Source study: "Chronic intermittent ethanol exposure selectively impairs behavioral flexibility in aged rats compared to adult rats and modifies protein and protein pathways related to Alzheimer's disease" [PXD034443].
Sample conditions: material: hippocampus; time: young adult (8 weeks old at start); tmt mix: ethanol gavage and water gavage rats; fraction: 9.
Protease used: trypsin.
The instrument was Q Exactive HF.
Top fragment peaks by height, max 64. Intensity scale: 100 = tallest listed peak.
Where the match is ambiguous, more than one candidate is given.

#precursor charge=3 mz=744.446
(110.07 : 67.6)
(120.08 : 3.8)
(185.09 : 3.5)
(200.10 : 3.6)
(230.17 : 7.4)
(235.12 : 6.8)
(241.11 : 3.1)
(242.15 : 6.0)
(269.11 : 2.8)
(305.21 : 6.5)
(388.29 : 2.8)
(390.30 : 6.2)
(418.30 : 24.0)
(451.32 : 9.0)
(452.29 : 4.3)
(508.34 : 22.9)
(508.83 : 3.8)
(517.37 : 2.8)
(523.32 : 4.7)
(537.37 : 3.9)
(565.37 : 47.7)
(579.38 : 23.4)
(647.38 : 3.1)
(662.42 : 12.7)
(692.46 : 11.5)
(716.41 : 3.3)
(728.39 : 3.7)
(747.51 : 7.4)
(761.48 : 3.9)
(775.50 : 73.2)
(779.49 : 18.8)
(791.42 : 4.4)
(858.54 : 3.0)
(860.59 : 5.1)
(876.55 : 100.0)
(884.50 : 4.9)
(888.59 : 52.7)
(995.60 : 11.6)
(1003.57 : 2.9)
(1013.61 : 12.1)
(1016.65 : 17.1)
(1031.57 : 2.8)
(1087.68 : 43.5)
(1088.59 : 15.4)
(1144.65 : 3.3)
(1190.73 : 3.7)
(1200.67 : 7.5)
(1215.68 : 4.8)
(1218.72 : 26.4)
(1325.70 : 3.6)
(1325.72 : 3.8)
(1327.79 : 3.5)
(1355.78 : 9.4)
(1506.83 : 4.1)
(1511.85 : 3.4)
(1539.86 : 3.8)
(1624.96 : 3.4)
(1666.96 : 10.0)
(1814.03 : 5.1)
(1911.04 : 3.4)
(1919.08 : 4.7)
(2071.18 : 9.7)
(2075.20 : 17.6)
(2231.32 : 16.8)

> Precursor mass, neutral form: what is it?
From (m/z − 1.00728) × 3 we get 2230.316 Da.

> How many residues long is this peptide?
15 residues in total.

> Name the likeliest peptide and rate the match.
(+304.21)-LFPLIQAMHPSLAGK(+304.21)
Conf.: high

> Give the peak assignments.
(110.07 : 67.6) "imm. H"
(120.08 : 3.8) "imm. F"
(185.09 : 3.5) "int(PS)"
(200.10 : 3.6) "int(QA)"
(230.17 : 7.4) "?"
(235.12 : 6.8) "int(HP)"
(241.11 : 3.1) "int(MH-CO)"
(242.15 : 6.0) "int(IQ)"
(269.11 : 2.8) "int(MH)"
(305.21 : 6.5) "whole tag"
(388.29 : 2.8) "?"
(390.30 : 6.2) "a1"
(418.30 : 24.0) "b1"
(451.32 : 9.0) "y1"
(452.29 : 4.3) "int(PLIQ)"
(508.34 : 22.9) "y2"
(508.83 : 3.8) "?"
(517.37 : 2.8) "?"
(523.32 : 4.7) "int(PLIQA)"
(537.37 : 3.9) "a2"
(565.37 : 47.7) "b2"
(579.38 : 23.4) "y3"
(647.38 : 3.1) "?"
(662.42 : 12.7) "b3"
(692.46 : 11.5) "y4"
(716.41 : 3.3) "?"
(728.39 : 3.7) "?"
(747.51 : 7.4) "a4"
(761.48 : 3.9) "y5-H2O"
(775.50 : 73.2) "b4"
(779.49 : 18.8) "y5"
(791.42 : 4.4) "?"
(858.54 : 3.0) "y6-H2O"
(860.59 : 5.1) "a5"
(876.55 : 100.0) "y6"
(884.50 : 4.9) "?"
(888.59 : 52.7) "b5"
(995.60 : 11.6) "y7-H2O"
(1003.57 : 2.9) "?"
(1013.61 : 12.1) "y7"
(1016.65 : 17.1) "b6"
(1031.57 : 2.8) "?"
(1087.68 : 43.5) "b7"
(1088.59 : 15.4) "?"
(1144.65 : 3.3) "y8"
(1190.73 : 3.7) "a8"
(1200.67 : 7.5) "?"
(1215.68 : 4.8) "y9"
(1218.72 : 26.4) "b8"
(1325.70 : 3.6) "?"
(1325.72 : 3.8) "?"
(1327.79 : 3.5) "a9"
(1355.78 : 9.4) "b9"
(1506.83 : 4.1) "?"
(1511.85 : 3.4) "?"
(1539.86 : 3.8) "b11"
(1624.96 : 3.4) "?"
(1666.96 : 10.0) "y13"
(1814.03 : 5.1) "y14"
(1911.04 : 3.4) "?"
(1919.08 : 4.7) "?"
(2071.18 : 9.7) "?"
(2075.20 : 17.6) "?"
(2231.32 : 16.8) "prec"